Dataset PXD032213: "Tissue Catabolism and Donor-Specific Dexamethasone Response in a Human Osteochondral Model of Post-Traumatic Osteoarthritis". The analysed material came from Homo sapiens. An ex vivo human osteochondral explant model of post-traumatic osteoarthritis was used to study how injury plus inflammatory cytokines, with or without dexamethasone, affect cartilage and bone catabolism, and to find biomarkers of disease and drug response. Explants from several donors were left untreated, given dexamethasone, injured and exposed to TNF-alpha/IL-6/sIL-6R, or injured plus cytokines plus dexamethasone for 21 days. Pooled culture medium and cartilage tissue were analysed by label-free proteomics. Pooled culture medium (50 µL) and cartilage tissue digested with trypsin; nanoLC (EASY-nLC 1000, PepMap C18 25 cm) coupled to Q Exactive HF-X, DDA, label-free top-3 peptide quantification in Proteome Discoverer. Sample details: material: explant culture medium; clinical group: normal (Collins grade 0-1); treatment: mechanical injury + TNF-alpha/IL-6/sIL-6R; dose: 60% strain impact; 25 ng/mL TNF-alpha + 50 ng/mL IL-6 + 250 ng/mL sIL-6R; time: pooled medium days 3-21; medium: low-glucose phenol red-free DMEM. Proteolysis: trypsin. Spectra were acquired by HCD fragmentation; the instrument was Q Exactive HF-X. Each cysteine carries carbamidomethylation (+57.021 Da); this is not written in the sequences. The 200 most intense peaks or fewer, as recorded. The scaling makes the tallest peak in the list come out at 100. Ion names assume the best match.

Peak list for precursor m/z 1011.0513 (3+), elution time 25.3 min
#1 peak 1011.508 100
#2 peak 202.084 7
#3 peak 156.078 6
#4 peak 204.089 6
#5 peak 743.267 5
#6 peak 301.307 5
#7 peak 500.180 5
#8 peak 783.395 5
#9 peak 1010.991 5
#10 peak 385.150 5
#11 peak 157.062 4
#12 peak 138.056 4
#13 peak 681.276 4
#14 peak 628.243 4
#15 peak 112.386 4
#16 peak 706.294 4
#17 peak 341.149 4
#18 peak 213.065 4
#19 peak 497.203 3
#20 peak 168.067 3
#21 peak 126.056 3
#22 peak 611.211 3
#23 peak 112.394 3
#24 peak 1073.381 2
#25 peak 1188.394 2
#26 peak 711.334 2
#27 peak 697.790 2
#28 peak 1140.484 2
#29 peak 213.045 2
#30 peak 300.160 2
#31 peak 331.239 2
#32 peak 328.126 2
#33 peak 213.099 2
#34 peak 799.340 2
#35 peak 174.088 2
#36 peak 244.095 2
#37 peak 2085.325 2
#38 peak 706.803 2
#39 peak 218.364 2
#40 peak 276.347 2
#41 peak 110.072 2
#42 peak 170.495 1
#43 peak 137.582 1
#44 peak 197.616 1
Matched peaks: y1 (156.078), y2 (213.099), y3 (328.126), y4 (385.150), y5 (500.180), y6 (628.243), y7 (743.267), y10 (1073.381), y11 (1188.394), b2 (202.084), y6-NH3 (611.211), a2 (174.088), int(GDA) (244.095), int(PDQ) (341.149), Imm-H (110.072)
Leading candidate: SNPDQADVDHDFVGDACDSDQDQDGDGH
Probability: 0.90
Modified residues: only the fixed ones; Theoretical neutral mass: 3030.1078 Da; Precursor error: +8.0 ppm; Share of listed intensity explained: 22%; Cleavages seen: 10 of 27; Termini: one end was not made by the enzyme